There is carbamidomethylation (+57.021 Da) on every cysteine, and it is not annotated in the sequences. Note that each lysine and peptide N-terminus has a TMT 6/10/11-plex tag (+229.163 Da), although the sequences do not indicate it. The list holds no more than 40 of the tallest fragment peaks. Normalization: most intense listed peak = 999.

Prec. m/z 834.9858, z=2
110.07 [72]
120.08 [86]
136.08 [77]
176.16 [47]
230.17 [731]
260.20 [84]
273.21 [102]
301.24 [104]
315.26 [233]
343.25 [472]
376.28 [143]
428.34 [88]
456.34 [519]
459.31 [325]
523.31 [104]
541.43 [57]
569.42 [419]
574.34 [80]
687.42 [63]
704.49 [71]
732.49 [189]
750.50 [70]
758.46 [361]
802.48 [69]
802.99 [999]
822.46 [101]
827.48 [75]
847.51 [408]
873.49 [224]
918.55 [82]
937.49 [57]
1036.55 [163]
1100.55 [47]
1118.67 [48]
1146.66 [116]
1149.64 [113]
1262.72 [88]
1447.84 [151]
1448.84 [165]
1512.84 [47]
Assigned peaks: 376.28 (y1); 523.31 (y2); 822.46 (y5); 937.49 (y6); 1100.55 (y7); 343.25 (b1); 456.34 (b2); 569.42 (b3); 732.49 (b4); 847.51 (b5); 918.55 (b6); 1146.66 (b8); 459.31 (y2-CH4SO); 574.34 (y3-CH4SO); 687.42 (y4-CH4SO); 758.46 (y5-CH4SO); 873.49 (y6-CH4SO); 1036.55 (y7-CH4SO); 1149.64 (y8-CH4SO); 1262.72 (y9-CH4SO); 315.26 (a1); 428.34 (a2); 541.43 (a3); 704.49 (a4); 1118.67 (a8); 802.99 (precursor-CH4SO++); 136.08 (imm. Y); 230.17 (intact tag)
Peptide call: LLLYN[+0.9840]ALDM[+15.9949]K (near certain)
Mods: deamidation on N5 and oxidation on M9; Formula: C71[13C]8H131N13[15N]2O21S; Calculated monoisotopic mass: 1667.9574 Da; Backbone bonds with an ion: 8 of 9; Precursor neutral mass: 1667.957 Da; Order taken from the database: L7-D8

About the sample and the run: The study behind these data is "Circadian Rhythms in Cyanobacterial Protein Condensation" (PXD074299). The sample is from Synechococcus elongatus PCC 7942 = FACHB-805. Recorded for this sample: strain: PCC 7942; time: dawn; extract: soluble supernatant fraction. Enzyme: trypsin. Spectra were acquired by HCD fragmentation; the instrument was Orbitrap Fusion Lumos.